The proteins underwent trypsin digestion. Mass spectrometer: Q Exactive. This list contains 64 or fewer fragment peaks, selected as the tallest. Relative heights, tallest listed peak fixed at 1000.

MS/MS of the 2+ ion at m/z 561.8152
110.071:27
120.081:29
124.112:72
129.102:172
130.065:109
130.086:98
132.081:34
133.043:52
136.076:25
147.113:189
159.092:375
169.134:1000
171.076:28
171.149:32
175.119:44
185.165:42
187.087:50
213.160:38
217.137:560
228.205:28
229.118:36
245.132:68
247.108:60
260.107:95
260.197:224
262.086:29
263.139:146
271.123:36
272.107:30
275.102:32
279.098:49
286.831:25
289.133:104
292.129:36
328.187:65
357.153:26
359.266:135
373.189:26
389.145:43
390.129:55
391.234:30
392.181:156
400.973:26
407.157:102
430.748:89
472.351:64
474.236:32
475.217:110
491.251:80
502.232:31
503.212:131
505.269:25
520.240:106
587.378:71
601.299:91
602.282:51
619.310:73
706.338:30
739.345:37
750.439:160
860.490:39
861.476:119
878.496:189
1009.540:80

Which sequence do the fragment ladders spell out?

Charge 2+ and m/z 561.8152 put the neutral mass of the precursor at 1121.616 Da.

The y ladder begins at 19.018 (water plus a proton) and is read from the C-terminus:
y1 147.113: +128.095 = K
y2 260.197: +113.084 = L/I
y3 359.266: +99.069 = V
y4 472.351: +113.085 = L/I
y5 587.378: +115.027 = D
y6 750.439: +163.061 = Y
y7 878.496: +128.057 = Q
y8 1009.540: +131.044 = M
How far from the last y ion to MH+? 113.08 = L/I

b ladder, starting at 1.007 for a proton, read from the N-terminus:
b2 245.132: +244.125 = a gap that fits F + P, or L/I + M (order open)
b3 373.189: +128.057 = Q

LMQYDIVIK matches; calculated mass 1121.615 Da. Caveat: nothing in these steps tells L from I.

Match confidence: confident, 99%
Annotated peaks:
217.137: a2
260.197: y2
147.113: y1
878.496: y7
129.102: y1-H2O
750.439: y6
392.181: internal YDI
359.266: y3
861.476: y7-NH3
520.240: internal QYDI
407.157: internal QYD
130.086: y1-NH3
430.748: y7-H2O²⁺
1009.540: y8
491.251: internal YDIV
587.378: y5
245.132: b2
328.187: internal DIV
472.351: y4
860.490: y7-H2O
373.189: b3
505.269: y8²⁺
136.076: imm(Y)